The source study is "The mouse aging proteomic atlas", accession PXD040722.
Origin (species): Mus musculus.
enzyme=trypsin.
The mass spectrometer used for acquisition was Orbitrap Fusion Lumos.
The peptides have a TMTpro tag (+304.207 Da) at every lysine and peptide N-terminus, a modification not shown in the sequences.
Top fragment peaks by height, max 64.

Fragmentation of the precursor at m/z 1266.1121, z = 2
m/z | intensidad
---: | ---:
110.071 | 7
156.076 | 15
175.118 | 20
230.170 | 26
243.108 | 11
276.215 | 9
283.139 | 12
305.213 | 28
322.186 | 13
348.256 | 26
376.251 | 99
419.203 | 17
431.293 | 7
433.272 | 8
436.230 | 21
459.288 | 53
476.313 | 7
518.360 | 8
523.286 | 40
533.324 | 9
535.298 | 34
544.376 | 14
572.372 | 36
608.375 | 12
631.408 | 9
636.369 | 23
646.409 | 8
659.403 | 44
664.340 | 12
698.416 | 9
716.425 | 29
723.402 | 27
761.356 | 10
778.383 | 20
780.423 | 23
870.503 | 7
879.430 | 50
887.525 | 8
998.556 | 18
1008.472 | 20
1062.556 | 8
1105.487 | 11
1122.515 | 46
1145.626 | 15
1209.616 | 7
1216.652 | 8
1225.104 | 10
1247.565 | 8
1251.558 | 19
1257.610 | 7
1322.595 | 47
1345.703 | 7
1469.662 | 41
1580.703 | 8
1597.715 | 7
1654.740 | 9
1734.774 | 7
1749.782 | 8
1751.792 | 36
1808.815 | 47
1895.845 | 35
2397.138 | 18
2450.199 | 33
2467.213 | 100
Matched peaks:
175.118 y1+
322.186 y2+
436.230 y3+
535.298 y4+
664.340 y5+
778.383 y6+
879.430 y7+
1008.472 y8+
1122.515 y9+
1251.558 y10+
1322.595 y11+
1469.662 y12+
1597.715 y13+
1654.740 y14+
1751.792 y15+
1808.815 y16+
1895.845 y17+
376.251 b1+
523.286 b2+
636.369 b3+
723.402 b4+
780.423 b5+
1062.556 b8+
1209.616 b9+
419.203 y3-NH3+
761.356 y6-NH3+
1105.487 y9-NH3+
1580.703 y13-NH3+
1734.774 y15-NH3+
459.288 b2-CH4SO+
572.372 b3-CH4SO+
659.403 b4-CH4SO+
716.425 b5-CH4SO+
870.503 b7-CH4SO+
998.556 b8-CH4SO+
1145.626 b9-CH4SO+
1345.703 b11-CH4SO+
348.256 a1+
608.375 a3+
283.139 internal PGQ
305.213 tag ion
Possible peptides:
1. AM(ox)LSGPGQFAENETNEVNFR - secure, 99%
Modifications: oxidation on M2
Molecular formula: C102[13C]7H168N28[15N]2O37S
Bond coverage: 19 of 19
Protein match: Elongin-C (Eloc, P83940)
Organism: Mus musculus
Observed mass: 2530.210 Da